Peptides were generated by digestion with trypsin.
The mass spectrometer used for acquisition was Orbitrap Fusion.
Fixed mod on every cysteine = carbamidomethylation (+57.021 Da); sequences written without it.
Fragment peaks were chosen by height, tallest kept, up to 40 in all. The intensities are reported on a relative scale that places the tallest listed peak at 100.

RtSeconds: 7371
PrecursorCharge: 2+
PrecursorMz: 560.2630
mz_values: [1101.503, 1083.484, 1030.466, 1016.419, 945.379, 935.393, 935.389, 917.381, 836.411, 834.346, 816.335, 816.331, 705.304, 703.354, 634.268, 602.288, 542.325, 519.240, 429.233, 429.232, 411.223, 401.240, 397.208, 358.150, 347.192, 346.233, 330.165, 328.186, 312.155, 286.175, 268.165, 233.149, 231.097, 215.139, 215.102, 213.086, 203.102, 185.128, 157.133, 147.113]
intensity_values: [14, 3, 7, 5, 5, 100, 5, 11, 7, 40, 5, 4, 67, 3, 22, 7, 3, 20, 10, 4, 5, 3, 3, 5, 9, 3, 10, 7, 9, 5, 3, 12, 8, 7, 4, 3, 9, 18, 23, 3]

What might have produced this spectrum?
ALTEADGDAEK, near certain, 99%

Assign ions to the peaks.
m/z 147.11: y1
m/z 157.13: a2
m/z 185.13: b2
m/z 203.10: TE-CO internal
m/z 213.09: TE-H2O internal
m/z 215.14: LT internal
m/z 231.10: TE internal
m/z 268.17: b3-H2O
m/z 286.18: b3
m/z 330.17: y3-NH3
m/z 347.19: y3
m/z 397.21: b4-H2O
m/z 519.24: y5
m/z 634.27: y6
m/z 705.30: y7
m/z 816.34: y8-H2O
m/z 834.35: y8
m/z 917.38: y9-H2O
m/z 935.39: y9
m/z 1030.47: y10-H2O